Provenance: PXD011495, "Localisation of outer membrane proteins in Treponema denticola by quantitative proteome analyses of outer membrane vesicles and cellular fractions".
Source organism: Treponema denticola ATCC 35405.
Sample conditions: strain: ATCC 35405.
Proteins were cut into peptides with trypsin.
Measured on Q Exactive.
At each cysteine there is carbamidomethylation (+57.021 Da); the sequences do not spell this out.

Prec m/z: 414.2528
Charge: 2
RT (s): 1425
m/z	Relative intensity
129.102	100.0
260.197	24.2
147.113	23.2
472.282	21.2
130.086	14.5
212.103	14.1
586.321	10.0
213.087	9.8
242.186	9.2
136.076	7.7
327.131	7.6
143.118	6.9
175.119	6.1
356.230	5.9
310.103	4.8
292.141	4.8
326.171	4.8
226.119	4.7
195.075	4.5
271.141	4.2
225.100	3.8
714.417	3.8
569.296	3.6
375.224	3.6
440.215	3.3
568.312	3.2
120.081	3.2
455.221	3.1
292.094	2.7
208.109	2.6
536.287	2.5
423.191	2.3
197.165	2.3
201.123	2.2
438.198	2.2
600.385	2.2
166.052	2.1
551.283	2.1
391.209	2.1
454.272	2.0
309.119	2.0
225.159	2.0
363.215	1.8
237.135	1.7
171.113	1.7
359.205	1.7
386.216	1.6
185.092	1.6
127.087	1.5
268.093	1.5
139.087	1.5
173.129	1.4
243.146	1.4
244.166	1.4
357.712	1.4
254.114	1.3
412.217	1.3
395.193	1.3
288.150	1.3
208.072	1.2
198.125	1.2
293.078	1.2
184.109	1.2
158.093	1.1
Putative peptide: LKNPDIK (99%)
Elemental formula: C37H66N10O11 | Precursor mass error: -0.2 ppm | Explained intensity: 65% | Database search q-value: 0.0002 | Source protein: NADH oxidase (TDE_0096, Q73RJ2) | Protein positions: 144-150 | Taxon: Treponema denticola | Residues the ladder does not order: none
Interpreted peaks: 129.10 y1-H2O+, 260.20 y2+, 147.11 y1+, 472.28 y4+, 130.09 y1-NH3+, 586.32 y5+, 242.19 b2+, 327.13 internal NPD, 356.23 b3+, 326.17 internal PDI, 714.42 y6+, 569.30 y5-NH3+, 375.22 y3+, 440.22 internal NPDI, 568.31 b5+, 551.28 b5-NH3+, 454.27 y4-H2O+, 225.16 b2-NH3+, 357.71 y6++